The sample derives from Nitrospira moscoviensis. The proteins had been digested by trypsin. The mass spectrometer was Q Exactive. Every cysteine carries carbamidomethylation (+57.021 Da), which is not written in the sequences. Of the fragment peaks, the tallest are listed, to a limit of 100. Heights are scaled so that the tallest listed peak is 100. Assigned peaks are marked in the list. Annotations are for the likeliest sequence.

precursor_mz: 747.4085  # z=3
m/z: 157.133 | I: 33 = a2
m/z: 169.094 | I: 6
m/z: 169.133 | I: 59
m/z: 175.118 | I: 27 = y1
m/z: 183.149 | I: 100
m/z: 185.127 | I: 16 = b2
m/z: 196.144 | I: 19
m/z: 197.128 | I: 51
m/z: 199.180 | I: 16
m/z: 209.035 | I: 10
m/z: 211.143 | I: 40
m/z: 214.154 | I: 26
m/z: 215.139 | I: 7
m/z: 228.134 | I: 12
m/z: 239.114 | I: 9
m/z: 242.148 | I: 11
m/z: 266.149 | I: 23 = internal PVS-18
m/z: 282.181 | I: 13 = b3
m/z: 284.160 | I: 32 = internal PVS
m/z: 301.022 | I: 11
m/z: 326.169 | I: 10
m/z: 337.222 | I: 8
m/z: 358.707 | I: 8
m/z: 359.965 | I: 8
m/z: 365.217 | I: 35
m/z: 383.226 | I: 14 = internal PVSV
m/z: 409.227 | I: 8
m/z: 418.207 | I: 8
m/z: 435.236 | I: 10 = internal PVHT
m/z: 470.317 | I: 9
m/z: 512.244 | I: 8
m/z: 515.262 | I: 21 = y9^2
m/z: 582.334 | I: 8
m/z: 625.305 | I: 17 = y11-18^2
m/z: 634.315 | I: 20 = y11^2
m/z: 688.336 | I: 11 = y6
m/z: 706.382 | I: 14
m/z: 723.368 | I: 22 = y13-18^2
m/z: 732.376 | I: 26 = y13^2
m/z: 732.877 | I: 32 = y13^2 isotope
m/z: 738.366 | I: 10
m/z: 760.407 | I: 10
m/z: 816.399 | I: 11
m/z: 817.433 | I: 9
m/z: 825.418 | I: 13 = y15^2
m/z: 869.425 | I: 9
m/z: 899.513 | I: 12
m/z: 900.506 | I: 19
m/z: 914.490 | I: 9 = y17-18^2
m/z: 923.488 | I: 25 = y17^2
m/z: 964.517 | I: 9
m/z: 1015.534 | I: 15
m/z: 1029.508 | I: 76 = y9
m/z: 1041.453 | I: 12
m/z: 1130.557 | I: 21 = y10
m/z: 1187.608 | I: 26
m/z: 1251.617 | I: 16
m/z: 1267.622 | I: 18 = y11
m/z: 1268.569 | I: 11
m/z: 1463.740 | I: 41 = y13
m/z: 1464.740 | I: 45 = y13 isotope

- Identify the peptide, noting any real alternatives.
  AIPLPVSVPVHTPLMQQAADR
How sure: very high

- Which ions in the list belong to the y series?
  y1, y6, y9, y10, y11, y13, y15 and y17.

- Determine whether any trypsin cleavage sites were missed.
  Missed sites: 0.